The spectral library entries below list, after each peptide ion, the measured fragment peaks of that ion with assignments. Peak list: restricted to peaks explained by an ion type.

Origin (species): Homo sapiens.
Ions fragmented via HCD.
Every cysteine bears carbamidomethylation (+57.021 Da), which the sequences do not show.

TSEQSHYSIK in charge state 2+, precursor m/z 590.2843
110.07	19	immonium H
129.10	45	y1-H2O
130.09	68	y1-NH3
136.08	18	immonium Y
147.11	80	y1
161.09	64	a2
171.08	30	b2-H2O
189.09	54	b2
199.07	7	int(SE-H2O)
217.08	10	int(SE)
225.10	18	int(SH)
240.10	11	int(EQ-H2O)
258.11	5	int(EQ)
260.20	26	y2
300.12	39	b3-H2O
318.13	8	b3
347.23	32	y3
388.16	9	int(SHY)
423.21	19	y7-NH3²⁺
487.24	50	y8-H2O²⁺
496.25	27	y8²⁺
510.29	68	y4
530.76	6	y9-H2O²⁺
539.76	63	y9²⁺
581.28	9	p-H2O²⁺
581.78	10	p-NH3²⁺
647.35	46	y5
652.26	7	b6-H2O
670.27	10	b6
734.38	100	y6
833.34	11	b7
844.43	8	y7-H2O
845.41	32	y7-NH3
862.44	58	y7
902.36	20	b8-H2O
920.38	23	b8
991.48	63	y8
1015.44	11	b9-H2O
1078.50	8	y9
1079.51	9	y9 13C
Confidence: very strong

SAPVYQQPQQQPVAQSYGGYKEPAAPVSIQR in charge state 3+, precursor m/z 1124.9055
256.13	23	b3
257.12	15	int(QQ)
292.13	25	int(YQ)
327.20	13	a4
337.19	18	b4-H2O
354.18	20	int(QQP)
355.20	17	b4
360.19	20	int(PVY)
377.22	8	y7-NH3²⁺
420.19	15	int(YQQ)
482.24	24	int(QQPQ)
488.25	30	int(PVYQ)
490.27	9	a5
500.25	12	b5-H2O
503.29	8	y4
518.26	16	b5
616.31	38	int(PVYQQ)
628.31	17	b6-H2O
646.32	14	b6
699.42	43	y6
756.37	14	b7-H2O
770.45	12	y7
774.38	31	b7
861.95	10	y16²⁺
938.54	83	y9
961.49	8	y18²⁺
962.00	14	y18²⁺ 13C
1059.55	48	y20²⁺
1067.58	26	y10
1072.21	39	y29³⁺
1072.55	100	y29³⁺ 13C
1195.67	11	y11
1255.61	8	b11
1300.18	96	y24²⁺
1355.69	20	y25-NH3²⁺
1364.20	12	y25²⁺
1364.70	22	y25²⁺ 13C
1419.71	8	y26-NH3²⁺
1420.21	15	y26-NH3²⁺ 13C
1472.78	14	y14
1509.77	12	y27²⁺
1722.87	12	y16
1921.98	8	y18
2118.09	14	y20
Confidence: very strong

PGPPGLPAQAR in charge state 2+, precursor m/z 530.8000
127.09	6	a2
155.08	25	b2
175.12	6	y1
195.11	2	int(PP)
252.14	6	b3
268.17	3	int(PGL)
349.19	2	b4
365.22	5	int(PPGL)
405.24	17	y8²⁺
453.76	100	y9²⁺
482.28	4	y10²⁺
491.30	3	a6
519.30	5	b6
542.31	32	y5
655.39	2	y6
712.41	12	y7
809.47	58	y8
906.52	4	y9
963.55	11	y10
Confidence: very strong

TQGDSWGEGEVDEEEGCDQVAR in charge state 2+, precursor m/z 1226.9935
159.09	78	immonium W
175.12	47	y1
230.11	66	b2
246.16	40	y2
473.28	100	y4
805.37	96	y7
934.41	91	y8
1192.49	68	y10
1307.52	72	y11
1406.59	48	y12
1592.66	99	y14
1778.71	58	y16
Confidence: very strong